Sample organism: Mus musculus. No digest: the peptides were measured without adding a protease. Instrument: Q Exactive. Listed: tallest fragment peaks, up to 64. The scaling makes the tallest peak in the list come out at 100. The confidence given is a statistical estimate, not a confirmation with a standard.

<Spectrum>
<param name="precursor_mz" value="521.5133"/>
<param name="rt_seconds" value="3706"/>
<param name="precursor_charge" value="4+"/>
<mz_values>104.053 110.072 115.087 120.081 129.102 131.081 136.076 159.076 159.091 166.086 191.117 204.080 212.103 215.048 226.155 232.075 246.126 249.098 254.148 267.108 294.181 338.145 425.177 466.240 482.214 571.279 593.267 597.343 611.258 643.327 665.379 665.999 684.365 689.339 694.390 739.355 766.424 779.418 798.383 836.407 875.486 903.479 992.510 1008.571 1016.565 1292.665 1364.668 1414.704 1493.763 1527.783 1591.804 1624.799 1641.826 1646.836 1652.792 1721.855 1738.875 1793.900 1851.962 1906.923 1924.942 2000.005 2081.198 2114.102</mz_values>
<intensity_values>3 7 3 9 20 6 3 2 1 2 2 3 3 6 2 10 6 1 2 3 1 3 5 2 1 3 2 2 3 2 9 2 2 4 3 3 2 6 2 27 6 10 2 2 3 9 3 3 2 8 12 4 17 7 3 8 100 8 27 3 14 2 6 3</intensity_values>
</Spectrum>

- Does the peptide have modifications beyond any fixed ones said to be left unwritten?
  Yes, this peptide carries carbamidomethylation on C2 and carbamidomethylation on C16.

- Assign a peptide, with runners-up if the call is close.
  AC[+57.0215]LPNLERVGHPKERC[+57.0215]F 0.99

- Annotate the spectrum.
  110.072 = imm H; 120.081 = imm F; 166.086 = y(1); 204.080 = a(2); 212.103 = internal PN; 226.155 = internal PK; 232.075 = b(2); 482.214 = y(3); 611.258 = y(4); 643.327 = y(10)^2; 739.355 = y(5); 798.383 = b(7); 836.407 = y(6); 1414.704 = y(11); 1527.783 = y(12); 1624.799 = y(13)-17; 1641.826 = y(13); 1721.855 = y(14)-17; 1738.875 = y(14); 1851.962 = y(15)